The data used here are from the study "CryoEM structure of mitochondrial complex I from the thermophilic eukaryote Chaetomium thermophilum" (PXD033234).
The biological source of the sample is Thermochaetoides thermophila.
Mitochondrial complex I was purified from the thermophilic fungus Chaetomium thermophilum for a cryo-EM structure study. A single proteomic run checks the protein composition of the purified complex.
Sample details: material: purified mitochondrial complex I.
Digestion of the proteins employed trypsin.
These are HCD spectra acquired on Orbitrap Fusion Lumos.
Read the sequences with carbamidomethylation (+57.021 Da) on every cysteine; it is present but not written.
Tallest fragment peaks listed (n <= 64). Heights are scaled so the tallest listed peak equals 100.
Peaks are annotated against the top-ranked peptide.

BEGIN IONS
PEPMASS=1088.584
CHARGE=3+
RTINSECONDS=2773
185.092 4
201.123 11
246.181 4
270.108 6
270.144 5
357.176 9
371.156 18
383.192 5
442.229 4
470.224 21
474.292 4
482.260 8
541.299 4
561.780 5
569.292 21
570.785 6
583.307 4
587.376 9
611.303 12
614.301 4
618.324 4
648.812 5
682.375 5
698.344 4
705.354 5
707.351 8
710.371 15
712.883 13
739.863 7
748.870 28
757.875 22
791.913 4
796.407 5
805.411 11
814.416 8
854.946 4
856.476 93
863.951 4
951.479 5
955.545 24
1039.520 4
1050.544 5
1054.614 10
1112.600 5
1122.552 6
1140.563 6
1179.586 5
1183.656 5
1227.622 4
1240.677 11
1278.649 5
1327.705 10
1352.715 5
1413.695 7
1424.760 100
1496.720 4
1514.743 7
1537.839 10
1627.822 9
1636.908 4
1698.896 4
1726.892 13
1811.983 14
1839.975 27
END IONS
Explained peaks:
| m/z | ion |
|---|---|
| 246.18 | y(2) |
| 474.29 | y(4) |
| 587.38 | y(5) |
| 856.48 | y(8) |
| 955.55 | y(9) |
| 1054.61 | y(10) |
| 1183.66 | y(11) |
| 1240.68 | y(12) |
| 1327.71 | y(13) |
| 1424.76 | y(14) |
| 712.88 | y(14)(2+) |
| 1537.84 | y(15) |
| 1636.91 | y(16) |
| 201.12 | b(2) |
| 1112.60 | b(11) |
| 1227.62 | b(12) |
| 1413.70 | b(14) |
| 707.35 | b(14)(2+) |
| 1514.74 | b(15) |
| 757.88 | b(15)(2+) |
| 1627.82 | b(16) |
| 814.42 | b(16)(2+) |
| 1726.89 | b(17) |
| 863.95 | b(17)(2+) |
| 1839.98 | b(18) |
| 270.14 | b(3)-H2O |
| 357.18 | b(4)-H2O |
| 698.34 | b(14)-H2O(2+) |
| 1496.72 | b(15)-H2O |
| 748.87 | b(15)-H2O(2+) |
| 805.41 | b(16)-H2O(2+) |
| 854.95 | b(17)-H2O(2+) |
| 1698.90 | a(17) |
| 1811.98 | a(18) |
| 185.09 | SP internal |
| 270.11 | PGD internal |
| 371.16 | PSGE internal |
| 383.19 | PGDL internal |
| 470.22 | PSGEV internal |
| 482.26 | PGDLV internal |
| 569.29 | PSGEVV internal |
| 611.30 | PGDLVE internal |
Top candidate: SLSSPTANVVRDGETIVIPSGEVVPGDLVEVK (confidence 99%)
Modified residues: none; Elemental formula: C142H239N37O50; Intensity explained: 83%; Backbone bonds with an ion: 17 of 31; Source protein: P-type Na(+) transporter (CTHT_0049790, G0SBC9); Residues: 134-165; Observed mass: 3262.730 Da; Stretches of unproven order: S1-L2, S3-R11, G13-E14, P25-D27, V29-E30, V31-K32